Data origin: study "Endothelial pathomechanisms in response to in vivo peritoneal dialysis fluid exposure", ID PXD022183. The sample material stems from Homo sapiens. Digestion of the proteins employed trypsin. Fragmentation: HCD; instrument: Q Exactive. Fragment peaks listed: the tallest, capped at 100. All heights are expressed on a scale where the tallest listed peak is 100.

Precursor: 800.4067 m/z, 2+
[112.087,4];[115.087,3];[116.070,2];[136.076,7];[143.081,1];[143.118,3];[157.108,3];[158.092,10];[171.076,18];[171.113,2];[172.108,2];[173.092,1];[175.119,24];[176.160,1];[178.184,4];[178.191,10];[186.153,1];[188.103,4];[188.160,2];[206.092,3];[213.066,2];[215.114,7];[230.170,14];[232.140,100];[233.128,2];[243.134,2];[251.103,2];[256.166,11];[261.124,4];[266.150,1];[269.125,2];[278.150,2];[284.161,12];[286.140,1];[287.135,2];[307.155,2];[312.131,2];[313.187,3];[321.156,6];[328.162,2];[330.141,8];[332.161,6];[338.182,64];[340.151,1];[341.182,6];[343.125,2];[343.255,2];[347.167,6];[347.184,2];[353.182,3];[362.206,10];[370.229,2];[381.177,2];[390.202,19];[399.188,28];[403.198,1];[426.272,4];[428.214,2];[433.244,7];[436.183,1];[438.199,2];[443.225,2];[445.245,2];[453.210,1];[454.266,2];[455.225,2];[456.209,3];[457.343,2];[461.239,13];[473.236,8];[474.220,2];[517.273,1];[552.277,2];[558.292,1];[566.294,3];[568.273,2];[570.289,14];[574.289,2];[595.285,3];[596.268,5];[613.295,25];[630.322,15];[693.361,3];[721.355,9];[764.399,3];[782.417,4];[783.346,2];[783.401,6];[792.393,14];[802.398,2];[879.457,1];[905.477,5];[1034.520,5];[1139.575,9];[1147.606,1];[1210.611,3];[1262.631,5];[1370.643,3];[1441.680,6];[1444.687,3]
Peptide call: (tmt)-C(cam)APYALELDYR 99%
Intensity explained: 42% | Bonds covered: 10 of 10 | Taxon: Homo sapiens
Marked peaks: y1 at 175.119, y2 at 338.182, y3 at 453.210, y4 at 566.294, y7 at 879.457, y9 at 1139.575, y9++ at 570.289, y10 at 1210.611, b1 at 390.202, b2 at 461.239, b3 at 558.292, b4 at 721.355, b5 at 792.393, b6 at 905.477, b7 at 1034.520, b8 at 1147.606, b9 at 1262.631, y1-H2O at 157.108, y1-NH3 at 158.092, y2-NH3 at 321.156, y3-NH3 at 436.183, b2-H2O at 443.225, a1 at 362.206, a2 at 433.244, a4 at 693.361, a5 at 764.399, internal APY at 332.161, internal APYA at 403.198, internal PYAL at 445.245, internal PYALE at 574.289, imm(R-NH3) at 112.087, imm(Y) at 136.076, cleaved tag at 230.170